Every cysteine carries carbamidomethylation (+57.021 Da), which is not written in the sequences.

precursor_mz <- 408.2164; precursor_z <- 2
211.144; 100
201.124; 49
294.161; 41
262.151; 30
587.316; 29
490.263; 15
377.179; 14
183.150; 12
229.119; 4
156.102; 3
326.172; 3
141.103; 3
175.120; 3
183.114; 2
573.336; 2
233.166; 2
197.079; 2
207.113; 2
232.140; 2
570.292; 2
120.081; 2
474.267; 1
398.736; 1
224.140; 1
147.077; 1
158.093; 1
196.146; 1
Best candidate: DIPLDSR
Est. probability: 0.99
Lower-ranked matches: -
Monoisotopic mass: 814.4185 Da
Mass error: -0.3 ppm
Measured neutral mass: 814.418 Da
Peaks accounted for: y1 at 175.120, y2 at 262.151, y3 at 377.179, y4 at 490.263, y5 at 587.316, y5²⁺ at 294.161, b2 at 229.119, b3 at 326.172, y1-NH3 at 158.093, y5-NH3 at 570.292, a2 at 201.124, internal IP-CO at 183.150, internal IP at 211.144

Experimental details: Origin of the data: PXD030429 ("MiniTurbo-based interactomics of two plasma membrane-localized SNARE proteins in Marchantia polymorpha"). Biological source: Marchantia polymorpha. Streptavidin or Myc-Trap pulldown, on-bead trypsin digestion, stage-tip desalting; nanoLC C18 (EASY-nLC) coupled to Q Exactive (Plus), DDA Top10/Top15 HCD. Enzymatic digestion was performed using trypsin. Instrument: Q Exactive (fragmentation by HCD).